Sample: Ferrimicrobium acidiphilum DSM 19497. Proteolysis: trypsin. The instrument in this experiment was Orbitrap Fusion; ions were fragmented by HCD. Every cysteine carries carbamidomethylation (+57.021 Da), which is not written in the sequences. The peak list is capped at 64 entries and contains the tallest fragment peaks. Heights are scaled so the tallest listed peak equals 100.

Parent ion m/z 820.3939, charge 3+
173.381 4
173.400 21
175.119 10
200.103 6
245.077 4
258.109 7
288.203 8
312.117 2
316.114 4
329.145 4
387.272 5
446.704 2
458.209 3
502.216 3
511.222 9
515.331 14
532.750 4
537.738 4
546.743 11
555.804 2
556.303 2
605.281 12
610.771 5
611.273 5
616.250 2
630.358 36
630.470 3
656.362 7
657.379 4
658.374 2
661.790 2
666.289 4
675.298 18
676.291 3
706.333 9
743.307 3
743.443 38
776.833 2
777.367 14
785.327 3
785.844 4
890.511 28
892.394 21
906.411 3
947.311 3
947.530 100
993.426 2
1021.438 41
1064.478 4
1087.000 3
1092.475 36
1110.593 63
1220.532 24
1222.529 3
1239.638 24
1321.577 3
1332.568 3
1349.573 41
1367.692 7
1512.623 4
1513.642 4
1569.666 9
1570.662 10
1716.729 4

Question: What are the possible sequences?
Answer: DRWFTADEAQEYGFIDQVIR - 0.99

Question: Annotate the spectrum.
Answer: {"175.119": "y1", "288.203": "y2", "387.272": "y3", "515.331": "y4", "630.358": "y5", "743.443": "y6", "890.511": "y7", "947.530": "y8", "1110.593": "y9", "555.804": "y9 2+", "1239.638": "y10", "1367.692": "y11", "605.281": "b4", "706.333": "b5", "777.367": "b6", "892.394": "b7", "446.704": "b7 2+", "1021.438": "b8", "511.222": "b8 2+", "1092.475": "b9", "546.743": "b9 2+", "1220.532": "b10", "610.771": "b10 2+", "1349.573": "b11", "675.298": "b11 2+", "1569.666": "b13", "785.327": "b13 2+", "1716.729": "b14", "502.216": "b8-H2O 2+", "537.738": "b9-H2O 2+", "666.289": "b11-H2O 2+", "906.411": "b15-H2O 2+", "1064.478": "a9", "1321.577": "a11", "200.103": "internal-AQ", "245.077": "internal-DE", "258.109": "internal-QE", "316.114": "internal-ADE", "329.145": "internal-EAQ", "556.303": "y9 2+ isotope", "611.273": "b10 2+ isotope", "1570.662": "b13 isotope"}

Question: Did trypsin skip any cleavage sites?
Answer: Number missed: 1, directly after R2.